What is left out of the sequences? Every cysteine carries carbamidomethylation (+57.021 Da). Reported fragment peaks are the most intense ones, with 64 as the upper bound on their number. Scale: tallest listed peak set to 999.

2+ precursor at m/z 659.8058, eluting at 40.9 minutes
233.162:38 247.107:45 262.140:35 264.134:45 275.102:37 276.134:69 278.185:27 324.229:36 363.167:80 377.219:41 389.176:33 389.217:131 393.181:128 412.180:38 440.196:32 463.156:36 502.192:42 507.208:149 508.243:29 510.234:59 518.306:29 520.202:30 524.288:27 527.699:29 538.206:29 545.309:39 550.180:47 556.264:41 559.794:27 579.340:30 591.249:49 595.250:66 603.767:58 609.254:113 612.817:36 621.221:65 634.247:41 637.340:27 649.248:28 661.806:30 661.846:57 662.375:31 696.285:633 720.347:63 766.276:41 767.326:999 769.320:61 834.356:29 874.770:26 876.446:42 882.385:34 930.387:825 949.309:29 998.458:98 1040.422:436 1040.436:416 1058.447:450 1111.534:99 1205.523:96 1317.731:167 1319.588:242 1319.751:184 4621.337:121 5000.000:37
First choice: LFQYASTDMDK - 99%
Chemical formula: C58H87N13O20S | Theoretical neutral mass: 1317.5911 Da | Mass error: +4.5 ppm | Intensity explained: 57% | Backbone bonds with an ion: 8 of 10 | Neutral mass: 1317.597 Da
Annotated peaks: a2 at 233.162; y2 at 262.140; int FQ at 276.134; int QYA at 363.167; b3 at 389.217; y3 at 393.181; int FQYA at 510.234; y5-H2O at 591.249; y5 at 609.254; y6 at 696.285; y7 at 767.326; y8 at 930.387; b9-NH3 at 1040.436; y9 at 1058.447; y10 at 1205.523

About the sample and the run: The specimen is from Adineta vaga. The sample: material: whole animal soluble protein extract. Proteolysis was carried out with trypsin. The spectra were recorded on timsTOF Pro.